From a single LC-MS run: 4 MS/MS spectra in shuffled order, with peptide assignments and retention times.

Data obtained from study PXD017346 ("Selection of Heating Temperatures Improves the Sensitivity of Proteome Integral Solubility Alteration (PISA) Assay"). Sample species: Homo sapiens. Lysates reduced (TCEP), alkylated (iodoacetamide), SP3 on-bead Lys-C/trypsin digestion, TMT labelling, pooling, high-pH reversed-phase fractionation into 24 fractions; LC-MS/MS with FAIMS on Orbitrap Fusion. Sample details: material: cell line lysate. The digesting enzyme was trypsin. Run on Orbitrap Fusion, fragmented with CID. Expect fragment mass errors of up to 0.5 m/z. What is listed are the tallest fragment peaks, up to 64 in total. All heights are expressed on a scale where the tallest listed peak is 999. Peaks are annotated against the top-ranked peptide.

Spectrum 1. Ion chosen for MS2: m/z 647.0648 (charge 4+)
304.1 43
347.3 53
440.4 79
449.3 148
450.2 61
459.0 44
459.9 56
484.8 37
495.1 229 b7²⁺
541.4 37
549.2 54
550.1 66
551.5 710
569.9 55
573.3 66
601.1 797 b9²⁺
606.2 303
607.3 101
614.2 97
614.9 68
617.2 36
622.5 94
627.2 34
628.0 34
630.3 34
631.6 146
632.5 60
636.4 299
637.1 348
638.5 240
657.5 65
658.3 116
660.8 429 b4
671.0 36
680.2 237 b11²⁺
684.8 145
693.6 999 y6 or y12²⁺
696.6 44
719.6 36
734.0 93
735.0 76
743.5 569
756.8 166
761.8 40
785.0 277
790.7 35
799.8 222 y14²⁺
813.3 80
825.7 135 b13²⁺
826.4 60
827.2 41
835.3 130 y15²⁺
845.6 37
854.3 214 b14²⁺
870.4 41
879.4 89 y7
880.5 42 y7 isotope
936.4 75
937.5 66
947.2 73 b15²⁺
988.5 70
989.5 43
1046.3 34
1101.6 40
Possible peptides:
  [TMT6plex]-LTESPC[Carbamidomethyl]ALVASQYGWSGNMER (99%)
RT: 36.1 min

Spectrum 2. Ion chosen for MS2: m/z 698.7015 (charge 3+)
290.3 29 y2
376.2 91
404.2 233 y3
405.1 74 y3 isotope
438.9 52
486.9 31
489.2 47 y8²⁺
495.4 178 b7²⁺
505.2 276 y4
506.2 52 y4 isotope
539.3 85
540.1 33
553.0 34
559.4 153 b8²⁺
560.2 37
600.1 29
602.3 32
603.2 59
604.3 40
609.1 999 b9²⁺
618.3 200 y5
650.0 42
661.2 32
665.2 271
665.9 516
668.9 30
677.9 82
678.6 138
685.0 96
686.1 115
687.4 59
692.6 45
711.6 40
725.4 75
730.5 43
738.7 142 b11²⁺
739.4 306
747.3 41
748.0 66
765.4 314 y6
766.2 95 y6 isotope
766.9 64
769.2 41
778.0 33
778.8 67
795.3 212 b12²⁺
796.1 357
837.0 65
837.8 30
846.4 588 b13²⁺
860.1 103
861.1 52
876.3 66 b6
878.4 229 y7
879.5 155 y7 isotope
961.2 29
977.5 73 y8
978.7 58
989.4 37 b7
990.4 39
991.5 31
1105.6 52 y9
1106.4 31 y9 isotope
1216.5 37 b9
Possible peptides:
  [TMT6plex]-MSADNQLQVIFITNDR (99%)
RT: 41.0 min

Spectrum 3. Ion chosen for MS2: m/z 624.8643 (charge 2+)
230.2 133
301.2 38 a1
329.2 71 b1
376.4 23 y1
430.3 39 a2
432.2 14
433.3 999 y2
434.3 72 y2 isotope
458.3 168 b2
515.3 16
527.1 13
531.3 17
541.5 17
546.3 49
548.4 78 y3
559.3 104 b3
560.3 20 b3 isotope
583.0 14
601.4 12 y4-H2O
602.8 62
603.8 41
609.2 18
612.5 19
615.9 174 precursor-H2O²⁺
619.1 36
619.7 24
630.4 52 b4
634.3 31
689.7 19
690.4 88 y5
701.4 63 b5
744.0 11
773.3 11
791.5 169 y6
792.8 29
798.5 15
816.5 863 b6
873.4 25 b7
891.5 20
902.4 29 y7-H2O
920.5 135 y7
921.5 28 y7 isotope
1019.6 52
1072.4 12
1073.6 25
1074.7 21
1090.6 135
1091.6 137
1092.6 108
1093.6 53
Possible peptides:
  [TMT6plex]-VETAADGK[TMT6plex] (99%)
RT: 5.8 min

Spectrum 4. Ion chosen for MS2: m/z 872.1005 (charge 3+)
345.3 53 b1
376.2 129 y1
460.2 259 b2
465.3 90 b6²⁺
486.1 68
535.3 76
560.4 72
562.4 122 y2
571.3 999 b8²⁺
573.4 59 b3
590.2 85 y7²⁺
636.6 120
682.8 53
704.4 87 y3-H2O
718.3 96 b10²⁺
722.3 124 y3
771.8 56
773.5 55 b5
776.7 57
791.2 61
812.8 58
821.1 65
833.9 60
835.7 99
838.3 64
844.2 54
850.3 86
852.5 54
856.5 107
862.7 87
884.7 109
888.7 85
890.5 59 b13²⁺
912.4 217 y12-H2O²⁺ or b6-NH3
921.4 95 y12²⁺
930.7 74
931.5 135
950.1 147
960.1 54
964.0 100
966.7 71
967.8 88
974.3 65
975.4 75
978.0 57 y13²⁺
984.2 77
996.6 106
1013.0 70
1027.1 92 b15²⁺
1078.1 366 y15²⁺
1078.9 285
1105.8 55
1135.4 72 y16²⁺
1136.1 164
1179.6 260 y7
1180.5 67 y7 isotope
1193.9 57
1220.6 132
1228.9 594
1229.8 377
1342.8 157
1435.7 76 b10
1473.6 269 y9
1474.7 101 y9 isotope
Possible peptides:
  [TMT6plex]-DDISLRPDMYPC[Carbamidomethyl]SLC[Carbamidomethyl]WK[TMT6plex] (99%)
RT: 39.4 min